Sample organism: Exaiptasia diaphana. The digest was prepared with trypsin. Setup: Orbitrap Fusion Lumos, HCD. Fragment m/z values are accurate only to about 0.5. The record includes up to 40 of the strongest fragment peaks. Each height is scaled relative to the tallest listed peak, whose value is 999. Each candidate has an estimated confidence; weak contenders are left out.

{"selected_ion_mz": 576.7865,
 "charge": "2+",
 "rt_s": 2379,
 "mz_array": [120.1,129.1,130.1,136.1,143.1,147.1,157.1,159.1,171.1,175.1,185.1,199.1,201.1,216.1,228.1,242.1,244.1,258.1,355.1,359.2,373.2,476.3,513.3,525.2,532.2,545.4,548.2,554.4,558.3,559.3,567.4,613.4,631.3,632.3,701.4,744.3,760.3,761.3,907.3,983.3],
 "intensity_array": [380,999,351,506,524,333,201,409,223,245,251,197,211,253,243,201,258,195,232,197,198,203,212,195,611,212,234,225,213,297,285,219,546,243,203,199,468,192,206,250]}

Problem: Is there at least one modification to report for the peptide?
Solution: Negative.

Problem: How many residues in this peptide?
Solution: Residues: 11.

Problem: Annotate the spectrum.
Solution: y5+ (532.2); y6+ (631.3); y7+ (760.3); b2+ (159.1); immonium F (120.1); y1+ (175.1); b3-H2O+ (228.1); y6+ M+1 (632.3); y6-H2O+ (613.4); y8+ (907.3); y1-H2O+ (157.1); y7+ M+1 (761.3)

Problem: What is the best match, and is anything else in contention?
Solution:
1) TGSFEVSVNGR (high, 99%)

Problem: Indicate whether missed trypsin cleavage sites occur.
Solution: No missed sites.

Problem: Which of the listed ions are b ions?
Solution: b2.

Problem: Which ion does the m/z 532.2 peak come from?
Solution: mz=532.2; ion=y5+; description=the last 5 residues (SVNGR), charge 1+

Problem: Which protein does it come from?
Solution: Selenoprotein W (A0A913YJG5), residues 59 to 69.